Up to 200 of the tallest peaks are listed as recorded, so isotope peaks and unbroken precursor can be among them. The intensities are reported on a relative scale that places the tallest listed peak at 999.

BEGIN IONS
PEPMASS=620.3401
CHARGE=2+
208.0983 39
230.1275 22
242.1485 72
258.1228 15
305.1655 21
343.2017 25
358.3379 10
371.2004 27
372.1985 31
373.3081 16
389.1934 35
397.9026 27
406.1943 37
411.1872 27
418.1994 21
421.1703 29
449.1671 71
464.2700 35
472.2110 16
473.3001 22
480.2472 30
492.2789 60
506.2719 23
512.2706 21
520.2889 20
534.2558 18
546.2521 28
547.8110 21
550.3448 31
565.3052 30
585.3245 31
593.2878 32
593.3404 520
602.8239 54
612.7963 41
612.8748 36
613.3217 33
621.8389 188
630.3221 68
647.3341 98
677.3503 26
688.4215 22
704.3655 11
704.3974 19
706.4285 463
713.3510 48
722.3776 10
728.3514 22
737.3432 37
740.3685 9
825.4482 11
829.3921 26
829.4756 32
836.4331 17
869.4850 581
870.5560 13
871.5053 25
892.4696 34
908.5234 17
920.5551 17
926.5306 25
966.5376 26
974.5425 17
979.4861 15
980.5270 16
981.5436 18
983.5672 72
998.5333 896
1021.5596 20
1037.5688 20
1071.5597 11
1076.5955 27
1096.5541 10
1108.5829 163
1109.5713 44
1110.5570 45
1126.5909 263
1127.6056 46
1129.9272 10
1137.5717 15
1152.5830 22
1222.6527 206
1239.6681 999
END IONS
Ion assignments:
593.34,y4
706.43,y5 +L
869.49,y6 +Y
998.53,y7 +E
1126.59,y8 +Q
242.15,b2 +LQ
534.26,b4 +EY
647.33,b5 +L
704.37,b6 +G
305.17,y2-17
980.53,y7-18
1108.58,y8-18
1109.57,y8-17
630.32,b5-17
343.20,a3
1239.67,p
406.19,int EYL
421.17,int QEY
Proposed peptides:
- LQEYLGK[hydroxyisobutyryl]FR | 0.90
Modifications: hydroxyisobutyrylation on K7; Molecular formula: C58H90N14O16; Monoisotopic mass: 1238.6659 Da; Precursor error: -0.2 ppm; Bond coverage: 6 of 8; Neutral mass: 1238.666 Da

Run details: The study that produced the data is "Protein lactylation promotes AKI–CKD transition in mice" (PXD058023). The sample was prepared from Mus musculus. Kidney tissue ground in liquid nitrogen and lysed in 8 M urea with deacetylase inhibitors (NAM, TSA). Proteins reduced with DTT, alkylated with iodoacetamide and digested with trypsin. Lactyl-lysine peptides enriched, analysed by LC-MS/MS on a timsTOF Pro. Recorded for this sample: material: kidney. enzyme=trypsin. Which instrument? timsTOF Pro. Where isotope peaks gave a fragment's charge, it was converted to its singly charged m/z.